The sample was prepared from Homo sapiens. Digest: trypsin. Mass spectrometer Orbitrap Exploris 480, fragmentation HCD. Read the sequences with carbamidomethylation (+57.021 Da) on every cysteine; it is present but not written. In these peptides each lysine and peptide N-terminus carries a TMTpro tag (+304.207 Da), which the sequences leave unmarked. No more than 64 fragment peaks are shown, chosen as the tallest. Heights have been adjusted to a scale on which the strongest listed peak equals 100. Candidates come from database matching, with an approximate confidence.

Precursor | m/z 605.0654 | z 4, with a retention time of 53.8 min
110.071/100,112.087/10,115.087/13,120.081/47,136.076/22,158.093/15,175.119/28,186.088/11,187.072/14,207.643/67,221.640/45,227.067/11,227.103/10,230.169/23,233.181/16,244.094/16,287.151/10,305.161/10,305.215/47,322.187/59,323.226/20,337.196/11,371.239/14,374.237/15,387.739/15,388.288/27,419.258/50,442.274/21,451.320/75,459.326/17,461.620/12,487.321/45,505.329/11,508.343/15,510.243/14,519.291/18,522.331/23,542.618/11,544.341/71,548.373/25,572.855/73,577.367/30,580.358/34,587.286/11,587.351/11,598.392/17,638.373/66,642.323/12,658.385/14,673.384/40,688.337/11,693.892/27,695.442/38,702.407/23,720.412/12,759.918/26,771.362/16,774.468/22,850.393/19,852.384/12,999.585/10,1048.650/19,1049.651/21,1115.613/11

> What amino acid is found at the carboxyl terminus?
K, lysine.

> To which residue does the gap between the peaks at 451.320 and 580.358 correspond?
The gap is 129.038, which matches glutamate (E), residue mass 129.043.

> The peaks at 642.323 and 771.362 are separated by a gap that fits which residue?
The distance between the peaks is 129.039, which fits the residue mass of glutamate (E), 129.043.

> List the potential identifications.
S[Phospho]LGEQDQMTLRPPEK
Confidence: 0.99

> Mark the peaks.
451.320 = y1, 572.855 = y7^2, 544.341 = b3-H3PO4, 638.373 = y8^2, 305.215 = tag ion, 487.321 = b2-H3PO4, 673.384 = b4-H3PO4, 580.358 = y2, 693.892 = y9-NH3^2, 759.918 = y10^2, 522.331 = y6^2, 702.407 = y9^2, 774.468 = y4, 771.362 = b4, 387.739 = y4^2, 371.239 = internal-TLR, 642.323 = b3, 112.087 = immonium R-NH3

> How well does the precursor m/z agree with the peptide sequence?
Referenced to the computed m/z of 605.0652, the error is +0.3 ppm.

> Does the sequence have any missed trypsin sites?
The peptide contains none.

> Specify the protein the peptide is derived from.
Nestin (NES, P48681), residues 768 to 782.